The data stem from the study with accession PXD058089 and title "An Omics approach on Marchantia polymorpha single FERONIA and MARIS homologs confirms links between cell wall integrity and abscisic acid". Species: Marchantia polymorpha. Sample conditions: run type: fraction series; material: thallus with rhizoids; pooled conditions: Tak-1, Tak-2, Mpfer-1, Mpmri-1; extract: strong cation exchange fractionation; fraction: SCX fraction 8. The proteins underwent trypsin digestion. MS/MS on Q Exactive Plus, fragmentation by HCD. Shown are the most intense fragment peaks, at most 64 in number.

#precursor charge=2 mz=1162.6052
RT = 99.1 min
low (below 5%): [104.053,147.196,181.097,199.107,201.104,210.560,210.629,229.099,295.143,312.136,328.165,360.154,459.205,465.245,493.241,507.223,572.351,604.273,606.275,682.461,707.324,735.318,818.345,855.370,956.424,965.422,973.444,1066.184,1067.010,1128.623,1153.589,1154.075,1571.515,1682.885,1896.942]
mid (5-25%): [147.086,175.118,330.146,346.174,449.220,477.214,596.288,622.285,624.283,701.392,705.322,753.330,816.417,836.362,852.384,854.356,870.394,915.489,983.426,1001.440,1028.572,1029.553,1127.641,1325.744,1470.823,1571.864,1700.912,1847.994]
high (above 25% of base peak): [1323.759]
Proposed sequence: MPTFFETFPVVLVDEQGIVR, 99%
Share of listed intensity explained: 81%
Bonds covered: 14 of 19
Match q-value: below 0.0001
Source protein: Photosystem II CP47 reaction center protein (psbB, P06412)
Location: 359-378
Organism: Marchantia polymorpha
Stretches of unproven order: M1-P2, P9-V10, Q16-V19
Marked peaks: 104.053: M immonium, 175.118: y1, 181.097: PT-H2O internal, 199.107: PT internal, 201.104: a2, 229.099: b2, 295.143: FF internal, 312.136: b3-H2O, 328.165: PTF-H2O internal, 330.146: b3, 346.174: PTF internal, 449.220: a4, 459.205: b4-H2O, 477.214: b4, 493.241: PTFF internal, 572.351: y5, 596.288: a5, 606.275: b5-H2O, 622.285: PTFFE internal, 624.283: b5, 701.392: y6, 735.318: b6-H2O, 753.330: b6, 816.417: y7, 836.362: b7-H2O, 915.489: y8, 973.444: a8, 983.426: b8-H2O, 1001.440: b8, 1028.572: y9, 1127.641: y10, 1153.589: p-H2O^2+, 1154.075: p-NH3^2+, 1323.759: y12, 1470.823: y13, 1571.864: y14, 1682.885: y15-H2O, 1700.912: y15, 1847.994: y16